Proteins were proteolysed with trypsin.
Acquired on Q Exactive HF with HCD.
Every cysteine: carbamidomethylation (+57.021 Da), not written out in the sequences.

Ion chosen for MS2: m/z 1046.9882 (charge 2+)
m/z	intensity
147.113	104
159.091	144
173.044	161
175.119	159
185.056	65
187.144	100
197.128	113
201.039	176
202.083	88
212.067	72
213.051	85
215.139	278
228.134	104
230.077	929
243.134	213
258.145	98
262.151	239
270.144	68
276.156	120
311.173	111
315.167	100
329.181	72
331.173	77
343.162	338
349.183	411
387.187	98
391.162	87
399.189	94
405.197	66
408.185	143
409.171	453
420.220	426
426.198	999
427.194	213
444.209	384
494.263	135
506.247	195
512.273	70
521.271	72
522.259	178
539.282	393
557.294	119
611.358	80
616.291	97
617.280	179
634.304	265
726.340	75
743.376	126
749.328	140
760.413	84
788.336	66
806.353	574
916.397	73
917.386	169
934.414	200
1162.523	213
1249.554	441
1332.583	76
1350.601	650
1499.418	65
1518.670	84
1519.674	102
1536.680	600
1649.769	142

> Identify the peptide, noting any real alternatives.
- DNLTLWTSDLQGDQTEEK [confident]

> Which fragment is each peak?
- b4-H2O, 426.198
- b2, 230.077
- y12, 1350.601
- y13, 1536.680
- y7, 806.353
- y11, 1249.554
- b5-H2O, 539.282
- b4, 444.209
- b3, 343.162
- LT internal, 215.139
- y5, 634.304
- y10, 1162.523
- y8, 934.414
- y4, 506.247
- y5-NH3, 617.280
- y8-NH3, 917.386
- W immonium, 159.091
- y14, 1649.769
- y6, 749.328
- b6, 743.376
- y2, 276.156
- b5, 557.294
- LT-H2O internal, 197.128
- NLT-H2O internal, 311.173
- NL internal, 228.134
- y1, 147.113
- y13-H2O M+1, 1519.674
- LT-CO internal, 187.144
- a3, 315.167
- y2-H2O, 258.145
- y3-H2O, 387.187
- y5-H2O, 616.291
- a2, 202.083
- b2-NH3, 213.051
- y13-H2O, 1518.670
- y12-H2O, 1332.583
- b6-NH3, 726.340
- y8-H2O, 916.397
- NLT internal, 329.181
- b2-H2O, 212.067
- y3, 405.197
- y7-H2O, 788.336